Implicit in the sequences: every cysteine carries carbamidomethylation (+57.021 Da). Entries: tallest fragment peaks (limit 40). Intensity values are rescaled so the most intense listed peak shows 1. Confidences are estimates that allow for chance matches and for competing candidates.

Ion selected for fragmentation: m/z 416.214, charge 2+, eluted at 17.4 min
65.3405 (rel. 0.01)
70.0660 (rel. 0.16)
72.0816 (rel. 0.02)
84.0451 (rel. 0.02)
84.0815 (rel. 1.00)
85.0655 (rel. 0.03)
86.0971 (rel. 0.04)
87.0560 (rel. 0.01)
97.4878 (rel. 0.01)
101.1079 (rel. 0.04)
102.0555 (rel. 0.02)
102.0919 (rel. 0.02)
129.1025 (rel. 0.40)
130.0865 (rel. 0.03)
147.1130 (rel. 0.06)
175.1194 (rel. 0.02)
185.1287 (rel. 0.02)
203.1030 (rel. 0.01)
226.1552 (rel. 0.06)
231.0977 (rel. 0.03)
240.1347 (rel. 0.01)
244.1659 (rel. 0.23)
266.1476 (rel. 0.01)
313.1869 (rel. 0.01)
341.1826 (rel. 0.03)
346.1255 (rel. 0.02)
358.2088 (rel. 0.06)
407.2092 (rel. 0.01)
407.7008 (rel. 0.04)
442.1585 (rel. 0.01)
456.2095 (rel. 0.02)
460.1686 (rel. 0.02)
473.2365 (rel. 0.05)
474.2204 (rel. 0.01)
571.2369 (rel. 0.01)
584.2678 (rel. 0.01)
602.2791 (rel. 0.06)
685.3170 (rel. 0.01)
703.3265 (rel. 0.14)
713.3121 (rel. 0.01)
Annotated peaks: 147.1130 -> y1 +K, 244.1659 -> y2 +P, 474.2204 -> y4 +DD, 602.2791 -> y5 +Q, 703.3265 -> y6 +T, 358.2088 -> b3 +KTQ, 473.2365 -> b4 +D, 685.3170 -> b6 +DP, 129.1025 -> y1-H2O, 130.0865 -> y1-NH3, 226.1552 -> y2-H2O, 584.2678 -> y5-H2O, 341.1826 -> b3-NH3, 456.2095 -> b4-NH3, 571.2369 -> b5-NH3, 101.1079 -> a1, 407.2092 -> p-H2O++, 407.7008 -> p-NH3++, 460.1686 -> int. TQDD, 70.0660 -> imm. P, 84.0451 -> imm. Q-NH3, 84.0815 -> imm. K-NH3
Top candidate: KTQDDPK
Conf.: 0.95
Next best: nothing close
Modified residues: none
Formula: C34H58N10O14
Calculated monoisotopic mass: 830.4134 Da
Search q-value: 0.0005
Neutral mass: 830.413 Da

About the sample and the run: Sample details: organism: Montipora capitata; material: coral tissue and skeletal matrix. The proteins had been digested by trypsin. Instrument and fragmentation method: Q Exactive, HCD.